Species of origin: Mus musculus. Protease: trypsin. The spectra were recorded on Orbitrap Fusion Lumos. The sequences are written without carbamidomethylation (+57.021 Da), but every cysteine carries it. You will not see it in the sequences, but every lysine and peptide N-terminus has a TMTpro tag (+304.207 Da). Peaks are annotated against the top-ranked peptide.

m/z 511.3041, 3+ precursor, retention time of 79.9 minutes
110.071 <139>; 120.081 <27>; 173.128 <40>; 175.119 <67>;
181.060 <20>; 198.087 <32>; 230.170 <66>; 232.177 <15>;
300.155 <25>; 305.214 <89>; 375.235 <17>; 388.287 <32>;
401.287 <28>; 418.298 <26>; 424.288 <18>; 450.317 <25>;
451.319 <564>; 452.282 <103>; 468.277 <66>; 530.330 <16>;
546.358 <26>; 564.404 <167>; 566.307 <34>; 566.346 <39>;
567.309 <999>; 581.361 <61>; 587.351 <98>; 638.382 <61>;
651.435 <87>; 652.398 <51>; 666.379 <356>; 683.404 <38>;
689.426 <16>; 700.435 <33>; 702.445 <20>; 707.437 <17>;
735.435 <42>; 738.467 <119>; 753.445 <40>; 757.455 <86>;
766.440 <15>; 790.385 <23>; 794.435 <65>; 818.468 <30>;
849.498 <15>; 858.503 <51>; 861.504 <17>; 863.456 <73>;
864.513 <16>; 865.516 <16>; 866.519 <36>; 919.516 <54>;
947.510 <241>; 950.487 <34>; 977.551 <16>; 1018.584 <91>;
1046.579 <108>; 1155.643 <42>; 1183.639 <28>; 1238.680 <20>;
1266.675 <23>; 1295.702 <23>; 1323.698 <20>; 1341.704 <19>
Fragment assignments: 451.319 -> y1 +K | 564.404 -> y2 +L | 651.435 -> y3 +S | 738.467 -> y4 +S | 866.519 -> y5 +Q | 452.282 -> b1 +F | 567.309 -> b2 +D | 666.379 -> b3 +V | 794.435 -> b4 +Q | 849.498 -> y5-17 | 863.456 -> b5-18 | 950.487 -> b6-18 | 424.288 -> a1 | 638.382 -> a3 | 766.440 -> a4 | 120.081 -> immonium F | 305.214 -> cleaved tag
Likeliest peptide: FDVQSSLK
Confidence: 99%
Close rivals: none
PTMs: only the fixed ones | Calculated mass: 1530.8903 Da | Matched intensity: 58% | Source protein: Tripeptidyl-peptidase 2 (Tpp2, Q64514) | Species: Mus musculus | Observed mass: 1530.890 Da
Looks chimeric with: LRDEEVHTGLGELLR, charge 4, m/z 511.04; its peaks: 175.119 -> y1 | 401.287 -> y3 | 530.330 -> y4 | 587.351 -> y5 | 689.426 -> b3 | 700.435 -> y6 | 757.455 -> y7 | 818.468 -> b4 | 858.503 -> y8 | 947.510 -> b5 | 1046.579 -> b6 | 1183.639 -> b7 | 1341.704 -> b9